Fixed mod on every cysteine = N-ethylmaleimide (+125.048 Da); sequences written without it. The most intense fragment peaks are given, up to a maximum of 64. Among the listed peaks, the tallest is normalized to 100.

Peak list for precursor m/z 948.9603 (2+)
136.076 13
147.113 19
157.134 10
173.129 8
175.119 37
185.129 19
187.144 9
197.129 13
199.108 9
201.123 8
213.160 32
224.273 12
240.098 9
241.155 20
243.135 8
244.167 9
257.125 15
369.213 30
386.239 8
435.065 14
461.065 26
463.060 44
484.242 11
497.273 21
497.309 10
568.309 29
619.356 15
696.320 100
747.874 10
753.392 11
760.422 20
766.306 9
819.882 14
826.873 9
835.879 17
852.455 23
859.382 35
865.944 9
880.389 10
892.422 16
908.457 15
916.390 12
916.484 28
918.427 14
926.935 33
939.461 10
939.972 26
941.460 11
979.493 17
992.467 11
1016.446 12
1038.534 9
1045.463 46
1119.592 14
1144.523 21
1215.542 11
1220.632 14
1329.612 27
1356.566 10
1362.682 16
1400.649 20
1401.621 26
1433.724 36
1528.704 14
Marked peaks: 696.320 -> y6, 1045.463 -> y8, 859.382 -> y7, 213.160 -> a2, 369.213 -> b3, 568.309 -> b5, 1329.612 -> y11, 852.455 -> b8, 497.273 -> b4, 1144.523 -> y9, 241.155 -> b2, 1400.649 -> y12, 147.113 -> y1, 257.125 -> internal QQ, 1528.704 -> y13, 819.882 -> y14-H2O++, 136.076 -> imm(Y), 484.242 -> y4, 753.392 -> b7, 1038.534 -> b9
Peptide matches:
- (+26)-TLQQAGQVWYPDSSYK: fairly confident, 85%
Theoretical neutral mass: 1895.9054 Da; Backbone bonds with an ion: 10 of 15; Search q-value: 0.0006; Protein: Acetyl-CoA carboxylase, isoform A (Acc, A1Z784); Protein positions: 2141-2156; Protein's organism: Drosophila melanogaster; Order not shown by the fragments: T1-L2, G6-Q7, P11-D12, S13-Y15

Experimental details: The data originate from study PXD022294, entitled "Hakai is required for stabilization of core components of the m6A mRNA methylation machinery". organism=Drosophila melanogaster. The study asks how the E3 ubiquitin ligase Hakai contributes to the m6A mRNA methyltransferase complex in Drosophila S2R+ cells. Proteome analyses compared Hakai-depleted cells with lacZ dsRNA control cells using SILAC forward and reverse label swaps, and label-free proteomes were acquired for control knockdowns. Sample conditions: strain: S2R+; material: cells; genotype: control knockdown (lacZ dsRNA). Protease used: trypsin. Instrument = Q Exactive Plus; fragmentation = HCD.